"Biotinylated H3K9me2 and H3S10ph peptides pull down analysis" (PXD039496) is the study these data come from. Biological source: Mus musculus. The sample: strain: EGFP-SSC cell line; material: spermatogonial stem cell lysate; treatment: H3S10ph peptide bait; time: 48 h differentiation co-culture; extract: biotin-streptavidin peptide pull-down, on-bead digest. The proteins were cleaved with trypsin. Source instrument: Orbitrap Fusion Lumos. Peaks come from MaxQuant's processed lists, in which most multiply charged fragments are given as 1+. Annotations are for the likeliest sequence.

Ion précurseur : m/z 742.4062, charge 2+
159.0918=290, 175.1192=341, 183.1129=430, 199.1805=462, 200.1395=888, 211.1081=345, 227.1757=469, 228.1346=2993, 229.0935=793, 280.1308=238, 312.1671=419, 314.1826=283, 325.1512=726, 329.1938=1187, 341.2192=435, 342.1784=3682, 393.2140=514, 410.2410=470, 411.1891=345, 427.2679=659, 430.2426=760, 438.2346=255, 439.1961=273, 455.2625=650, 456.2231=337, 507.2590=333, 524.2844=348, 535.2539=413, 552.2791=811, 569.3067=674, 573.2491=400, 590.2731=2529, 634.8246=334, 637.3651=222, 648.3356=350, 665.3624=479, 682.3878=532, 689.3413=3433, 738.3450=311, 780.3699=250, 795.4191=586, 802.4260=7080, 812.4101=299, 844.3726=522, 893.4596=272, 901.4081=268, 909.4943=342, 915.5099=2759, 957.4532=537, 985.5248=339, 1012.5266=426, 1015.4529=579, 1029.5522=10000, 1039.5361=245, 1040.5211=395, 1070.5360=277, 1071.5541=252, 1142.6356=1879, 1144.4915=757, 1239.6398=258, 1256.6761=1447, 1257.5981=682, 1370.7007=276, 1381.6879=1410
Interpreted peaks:
y1: 175.1192
IL-CO internal: 199.1805
a2: 200.1395
b2-NH3: 211.1081
IL internal: 227.1757
b2: 228.1346
NN internal: 229.0935
y3-NH3: 312.1671
a3: 314.1826
b3-NH3: 325.1512
y3: 329.1938
INI internal: 341.2192
b3: 342.1784
a4: 427.2679
y4: 430.2426
b4-NH3: 438.2346
b4: 455.2625
NNIN internal: 456.2231
b5-NH3: 552.2791
b5: 569.3067
y5-NH3: 573.2491
y5: 590.2731
b6-NH3: 665.3624
b6: 682.3878
y6: 689.3413
y7: 802.4260
y8: 915.5099
y9-NH3: 1012.5266
y9: 1029.5522
y10: 1142.6356
y11: 1256.6761
Top hit: INNINILVC[+57.0215]TPGR
Probability correct: 0.99
Mods: carbamidomethylation on C9 | Formula: C63H110N20O19S | Calculated mass: 1482.7977 Da | Precursor mass error: +0.1 ppm | Protein's organism: Mus musculus | Observed mass: 1482.798 Da | Residues whose order the peaks leave open: I1-N2, P11-G12